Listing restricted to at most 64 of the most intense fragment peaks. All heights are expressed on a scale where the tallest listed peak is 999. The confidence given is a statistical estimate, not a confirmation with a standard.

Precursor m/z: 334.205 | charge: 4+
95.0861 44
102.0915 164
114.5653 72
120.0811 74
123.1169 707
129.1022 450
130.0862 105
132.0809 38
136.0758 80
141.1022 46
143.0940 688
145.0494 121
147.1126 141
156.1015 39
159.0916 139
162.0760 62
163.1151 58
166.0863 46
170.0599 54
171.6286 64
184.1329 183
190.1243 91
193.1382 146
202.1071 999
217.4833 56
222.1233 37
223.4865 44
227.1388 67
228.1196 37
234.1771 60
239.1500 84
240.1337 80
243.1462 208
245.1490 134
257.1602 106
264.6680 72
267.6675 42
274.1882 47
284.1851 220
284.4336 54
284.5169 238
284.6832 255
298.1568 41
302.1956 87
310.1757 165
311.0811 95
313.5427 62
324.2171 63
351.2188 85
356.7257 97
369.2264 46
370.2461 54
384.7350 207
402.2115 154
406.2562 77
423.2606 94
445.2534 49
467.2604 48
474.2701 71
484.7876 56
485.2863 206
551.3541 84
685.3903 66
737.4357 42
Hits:
1. KQINLWKIYK: 99%
Modified residues: none; Molecular formula: C65H104N16O14; Cleavages seen: 7 of 9; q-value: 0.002; Protein's organism: Homo sapiens; Observed mass: 1332.791 Da
Fragment annotation:
120.0811: b2-H2O^2
129.1022: y1-H2O
130.0862: y1-NH3
136.0758: imm(Y)
147.1126: y1
159.0916: imm(W)
239.1500: b2-H2O
240.1337: b2-NH3
257.1602: b2
267.6675: y4-NH3^2
310.1757: y2
370.2461: b3
423.2606: y3
467.2604: b4-NH3
474.2701: y7-NH3^2
551.3541: y4
737.4357: y5

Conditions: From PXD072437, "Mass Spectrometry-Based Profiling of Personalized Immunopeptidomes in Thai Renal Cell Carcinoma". Taxonomy: Homo sapiens. Recorded for this sample: material: kidney tumour tissue; clinical group: renal cell carcinoma; extract: HLA class I immunopeptides (W6/32 immunoprecipitation); fraction: 5. Undigested sample; no protease applied. Acquired on Q Exactive HF.